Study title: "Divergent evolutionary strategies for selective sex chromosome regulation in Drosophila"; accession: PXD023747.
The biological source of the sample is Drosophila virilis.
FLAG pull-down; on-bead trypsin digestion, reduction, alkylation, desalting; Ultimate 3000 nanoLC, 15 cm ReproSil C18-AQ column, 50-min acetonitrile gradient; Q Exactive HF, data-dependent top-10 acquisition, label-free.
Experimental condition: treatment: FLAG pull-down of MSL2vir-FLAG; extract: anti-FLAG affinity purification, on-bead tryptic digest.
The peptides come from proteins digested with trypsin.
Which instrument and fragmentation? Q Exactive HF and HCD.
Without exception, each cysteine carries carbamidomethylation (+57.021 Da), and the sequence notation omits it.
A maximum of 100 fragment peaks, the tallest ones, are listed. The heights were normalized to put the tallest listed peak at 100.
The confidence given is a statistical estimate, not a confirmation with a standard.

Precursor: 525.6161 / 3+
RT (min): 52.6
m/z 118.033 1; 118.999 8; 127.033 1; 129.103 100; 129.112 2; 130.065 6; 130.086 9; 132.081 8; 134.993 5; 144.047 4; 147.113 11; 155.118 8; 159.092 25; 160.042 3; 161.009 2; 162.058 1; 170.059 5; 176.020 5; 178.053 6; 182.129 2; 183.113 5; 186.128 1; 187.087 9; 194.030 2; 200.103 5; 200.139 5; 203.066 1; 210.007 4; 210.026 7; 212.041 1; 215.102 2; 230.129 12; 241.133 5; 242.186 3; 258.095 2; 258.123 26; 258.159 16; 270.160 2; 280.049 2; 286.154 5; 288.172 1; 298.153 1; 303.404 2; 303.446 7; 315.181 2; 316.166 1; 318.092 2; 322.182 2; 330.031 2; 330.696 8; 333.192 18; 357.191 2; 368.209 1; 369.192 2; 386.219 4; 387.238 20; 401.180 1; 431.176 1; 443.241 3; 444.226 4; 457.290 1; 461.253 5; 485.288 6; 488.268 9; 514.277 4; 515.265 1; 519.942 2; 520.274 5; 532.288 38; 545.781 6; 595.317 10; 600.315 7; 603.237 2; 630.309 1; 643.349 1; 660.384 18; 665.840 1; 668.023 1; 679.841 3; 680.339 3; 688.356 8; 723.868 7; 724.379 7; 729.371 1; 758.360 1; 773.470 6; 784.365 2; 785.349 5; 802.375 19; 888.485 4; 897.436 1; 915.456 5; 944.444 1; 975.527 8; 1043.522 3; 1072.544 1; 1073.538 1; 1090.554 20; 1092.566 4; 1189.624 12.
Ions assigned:
mz,ion
147.113,y1 +K
333.192,y2 +W
461.253,y3 +Q
532.288,y4 +A
660.384,y5 +K
330.696,y5++
773.470,y6 +L
387.238,y6++
975.527,y8 +SD
488.268,y8++
1090.554,y9 +D
545.781,y9++
1189.624,y10 +V
595.317,y10++
688.356,y11++ +W
723.868,y12++ +A
200.139,b2 +KA
386.219,b3 +W
485.288,b4 +V
600.315,b5 +D
802.375,b7 +SD
915.456,b8 +L
129.103,y1-H2O
130.086,y1-NH3
315.181,y2-H2O
316.166,y2-NH3
443.241,y3-H2O
444.226,y3-NH3
514.277,y4-H2O
515.265,y4-NH3
322.182,y5-NH3++
1072.544,y9-H2O
1073.538,y9-NH3
679.841,y11-NH3++
182.129,b2-H2O
183.113,b2-NH3
368.209,b3-H2O
369.192,b3-NH3
784.365,b7-H2O
785.349,b7-NH3
457.290,a4
519.942,prec-NH3+++
200.103,internal AQ
203.066,internal DS
215.102,internal VD
230.129,internal AW-CO
242.186,internal LK
258.123,internal AW
258.159,internal WV-CO
286.154,internal WV
318.092,internal DSD
357.191,internal AWV
401.180,internal WVD
431.176,internal DSDL
159.092,imm(W)
680.339,y11-NH3++ M+1
Suggested sequence: KAWVDSDLKAQWK [near certain]
PTMs: none
Molecular formula: C73H111N19O20
Precursor error: +0.8 ppm
Bond coverage: 11 of 12
From protein: Large ribosomal subunit protein eL14 (RpL14, Q95ZE8)
Residues: 75-87
Species: Drosophila virilis
Neutral mass: 1573.826 Da
Residues the ladder does not order: S6-D7